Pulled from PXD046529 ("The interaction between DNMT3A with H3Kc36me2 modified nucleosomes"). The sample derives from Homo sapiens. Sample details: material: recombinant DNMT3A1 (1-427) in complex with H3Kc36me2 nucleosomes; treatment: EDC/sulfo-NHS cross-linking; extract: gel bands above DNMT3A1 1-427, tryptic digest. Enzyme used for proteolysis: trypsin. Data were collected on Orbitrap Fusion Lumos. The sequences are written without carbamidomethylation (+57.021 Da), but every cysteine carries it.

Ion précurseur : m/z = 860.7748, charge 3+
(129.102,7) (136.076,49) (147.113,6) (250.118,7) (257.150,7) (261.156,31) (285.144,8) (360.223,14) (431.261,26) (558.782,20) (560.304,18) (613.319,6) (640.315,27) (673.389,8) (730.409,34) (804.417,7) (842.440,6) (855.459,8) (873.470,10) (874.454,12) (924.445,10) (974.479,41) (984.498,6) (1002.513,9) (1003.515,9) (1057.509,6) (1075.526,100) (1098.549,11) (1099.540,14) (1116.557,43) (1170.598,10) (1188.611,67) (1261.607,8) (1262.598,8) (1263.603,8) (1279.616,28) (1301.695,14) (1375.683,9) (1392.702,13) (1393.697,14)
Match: [Acetyl]-ELAKEFLENYLLTDEGLEAVNK (prob. 25%); or none of these (prob. 75%)
Peak identities: y(1)-H2O = 129.102, imm(Y) = 136.076, y(1) = 147.113, a(2) = 257.150, y(2) = 261.156, b(2) = 285.144, y(3) = 360.223, y(4) = 431.261, b(9)^2+ = 558.782, y(5) = 560.304, b(5) = 613.319, b(10)^2+ = 640.315, y(6) = 673.389, y(7) = 730.409, b(7)-H2O = 855.459, b(7) = 873.470, y(9) = 974.479, y(17)^2+ = 984.498, b(8) = 1002.513, b(8) 13C = 1003.515, y(10)-H2O = 1057.509, y(10) = 1075.526, b(9)-H2O = 1098.549, b(9)-NH3 = 1099.540, b(9) = 1116.557, y(11)-H2O = 1170.598, y(11) = 1188.611, b(10)-H2O = 1261.607, b(10)-NH3 = 1262.598, b(10)-NH3 13C = 1263.603, b(10) = 1279.616, y(12) = 1301.695, b(11)-NH3 = 1375.683, b(11) = 1392.702, b(11) 13C = 1393.697